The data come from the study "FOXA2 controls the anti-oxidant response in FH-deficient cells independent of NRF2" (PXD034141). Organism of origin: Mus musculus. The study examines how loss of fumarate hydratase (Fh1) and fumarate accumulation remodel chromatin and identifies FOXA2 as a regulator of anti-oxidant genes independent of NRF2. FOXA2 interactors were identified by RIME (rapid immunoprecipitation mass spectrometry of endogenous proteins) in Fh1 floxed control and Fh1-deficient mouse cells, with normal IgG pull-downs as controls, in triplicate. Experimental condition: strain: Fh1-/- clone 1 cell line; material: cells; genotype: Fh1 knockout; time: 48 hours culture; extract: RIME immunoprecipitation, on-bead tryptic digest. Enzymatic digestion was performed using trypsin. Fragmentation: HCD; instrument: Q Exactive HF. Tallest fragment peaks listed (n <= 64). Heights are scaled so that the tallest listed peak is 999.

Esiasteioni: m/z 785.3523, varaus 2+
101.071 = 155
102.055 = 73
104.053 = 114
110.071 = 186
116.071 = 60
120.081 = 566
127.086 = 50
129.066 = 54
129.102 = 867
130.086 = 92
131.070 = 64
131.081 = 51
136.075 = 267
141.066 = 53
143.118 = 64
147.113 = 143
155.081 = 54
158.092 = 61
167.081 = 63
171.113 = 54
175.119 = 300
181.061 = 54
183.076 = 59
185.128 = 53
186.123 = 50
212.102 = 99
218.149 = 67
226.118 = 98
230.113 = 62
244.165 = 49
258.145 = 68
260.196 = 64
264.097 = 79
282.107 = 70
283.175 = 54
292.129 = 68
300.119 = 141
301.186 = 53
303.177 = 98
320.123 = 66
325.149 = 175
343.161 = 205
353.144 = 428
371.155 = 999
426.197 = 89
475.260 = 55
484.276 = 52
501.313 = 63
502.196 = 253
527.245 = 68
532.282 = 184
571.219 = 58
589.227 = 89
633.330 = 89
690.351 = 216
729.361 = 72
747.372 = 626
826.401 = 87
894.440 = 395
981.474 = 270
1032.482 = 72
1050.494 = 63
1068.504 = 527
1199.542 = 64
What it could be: {"[Gln->pyro-Glu]-QTSAMSSFGGTGGGSVR": "99%"}
Precursor mass error: +0.7 ppm
Backbone bonds with an ion: 11 of 16
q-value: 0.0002
Protein: Keratin, type I cytoskeletal 19 (Krt19, P19001)
Protein positions: 8-24
Species: Mus musculus
Precursor neutral mass: 1568.690 Da
Peak identities:
y1+ 175.119
y5+ 475.260
y6+ 532.282
y7+ 633.330
y8+ 690.351
y9+ 747.372
y10+ 894.440
y11+ 981.474
y12+ 1068.504
y13+ 1199.542
b3+ 300.119
b4+ 371.155
b5+ 502.196
b6+ 589.227
y1-NH3+ 158.092
y9-H2O+ 729.361
y12-H2O+ 1050.494
b3-H2O+ 282.107
b4-H2O+ 353.144
b6-H2O+ 571.219
a4+ 343.161
SFG internal 292.129
imm Q 101.071
imm M 104.053
imm F 120.081